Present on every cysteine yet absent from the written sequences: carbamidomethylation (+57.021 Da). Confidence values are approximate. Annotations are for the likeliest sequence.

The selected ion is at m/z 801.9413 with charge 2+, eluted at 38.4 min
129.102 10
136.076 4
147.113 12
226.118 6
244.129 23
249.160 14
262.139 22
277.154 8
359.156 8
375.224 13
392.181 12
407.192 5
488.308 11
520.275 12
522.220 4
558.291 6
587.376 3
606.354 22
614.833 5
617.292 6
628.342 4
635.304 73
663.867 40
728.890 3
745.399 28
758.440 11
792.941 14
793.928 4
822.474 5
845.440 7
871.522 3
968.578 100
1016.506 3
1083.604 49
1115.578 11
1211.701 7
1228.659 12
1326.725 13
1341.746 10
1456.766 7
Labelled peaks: y1 (147.113); y2 (262.139); y3 (375.224); y4 (488.308); y5 (587.376); y7 (758.440); y8 (871.522); y9 (968.578); y10 (1083.604); y11 (1211.701); y11^2 (606.354); y12 (1326.725); y12^2 (663.867); y13^2 (745.399); b2 (277.154); b3 (392.181); b4 (520.275); b5 (635.304); b7 (845.440); b9 (1016.506); b10 (1115.578); b10^2 (558.291); b11 (1228.659); b11^2 (614.833); b12 (1341.746); b13 (1456.766); b13^2 (728.890); y1-H2O (129.102); y2-H2O (244.129); b5-H2O (617.292); a2 (249.160); prec-H2O^2 (792.941); DKD internal (359.156); YDK internal (407.192); YDKD internal (522.220); imm(Y) (136.076)
Plausible peptides: {"IYDKDPLGNVLIDK": 0.99}
Modifications: none
Precursor error: +1.0 ppm
Matched intensity: 97%
Observed mass: 1601.868 Da
Order not fixed by the main ion series: G8-N9

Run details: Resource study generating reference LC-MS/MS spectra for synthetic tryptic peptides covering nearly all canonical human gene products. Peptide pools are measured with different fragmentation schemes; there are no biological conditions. Fragmentation by HCD. The sample consists of synthetic peptides.